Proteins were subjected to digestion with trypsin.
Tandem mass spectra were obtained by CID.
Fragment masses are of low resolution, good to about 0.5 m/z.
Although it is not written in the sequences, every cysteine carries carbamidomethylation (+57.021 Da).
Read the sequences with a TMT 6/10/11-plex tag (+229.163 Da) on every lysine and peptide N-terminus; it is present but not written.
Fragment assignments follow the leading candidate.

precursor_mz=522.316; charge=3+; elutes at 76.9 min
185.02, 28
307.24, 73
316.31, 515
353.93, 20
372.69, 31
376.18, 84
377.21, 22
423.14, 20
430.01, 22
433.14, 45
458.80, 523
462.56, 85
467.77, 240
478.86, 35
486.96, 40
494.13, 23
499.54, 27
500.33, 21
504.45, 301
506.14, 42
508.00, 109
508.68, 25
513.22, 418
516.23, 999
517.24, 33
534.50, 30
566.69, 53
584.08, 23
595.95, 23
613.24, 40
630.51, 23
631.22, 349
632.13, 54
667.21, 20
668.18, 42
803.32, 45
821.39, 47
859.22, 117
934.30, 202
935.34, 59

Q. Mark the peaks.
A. y1+ at 376.18, y2+ at 433.14, y4+ at 631.22, y4++ at 316.31, y5++ at 372.69, b2+ at 508.00, b5+ at 821.39, b6+ at 934.30, b6++ at 467.77, b8++ at 566.69, y4-H2O+ at 613.24, b5-H2O+ at 803.32, b6-H2O++ at 458.80, y1+ iso1 at 377.21, y4+ iso1 at 632.13, b6+ iso1 at 935.34

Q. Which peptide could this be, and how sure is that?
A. DYLLSLPTGK 99%

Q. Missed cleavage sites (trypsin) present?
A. Count: 0.

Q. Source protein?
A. Vam6/Vps39-like protein (Vps39, Q8R5L3), residues 636 to 645 (shared; other genes: 1).